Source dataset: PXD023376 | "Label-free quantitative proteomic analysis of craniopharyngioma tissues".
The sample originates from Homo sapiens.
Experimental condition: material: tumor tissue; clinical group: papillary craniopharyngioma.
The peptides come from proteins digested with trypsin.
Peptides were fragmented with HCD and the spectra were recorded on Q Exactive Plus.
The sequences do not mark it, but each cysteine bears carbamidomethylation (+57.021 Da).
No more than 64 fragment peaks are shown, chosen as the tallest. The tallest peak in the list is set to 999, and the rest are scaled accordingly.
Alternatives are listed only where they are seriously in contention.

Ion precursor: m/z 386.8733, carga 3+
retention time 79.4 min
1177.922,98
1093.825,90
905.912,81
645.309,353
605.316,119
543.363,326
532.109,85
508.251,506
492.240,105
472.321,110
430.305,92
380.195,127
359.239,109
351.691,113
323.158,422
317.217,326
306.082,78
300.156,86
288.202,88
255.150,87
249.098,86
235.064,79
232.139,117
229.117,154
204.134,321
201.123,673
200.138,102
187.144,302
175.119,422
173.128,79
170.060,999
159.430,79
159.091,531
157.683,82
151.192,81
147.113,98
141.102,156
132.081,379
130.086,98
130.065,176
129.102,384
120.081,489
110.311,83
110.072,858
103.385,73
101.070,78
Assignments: 175.119 = y1+; 201.123 = a2+; 229.117 = b2+; 288.202 = y2+; 351.691 = y6++; 645.309 = b6+
Candidate sequences:
- DLDITSPELR - 95%
Modified residues: none
Precursor error: +4.5 ppm
Share of listed intensity explained: 17%
Bond coverage: 5 of 9
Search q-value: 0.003
Measured neutral mass: 1157.598 Da
Order not shown by the fragments: D1-L2, D3-I4, T5-S6, P7-E8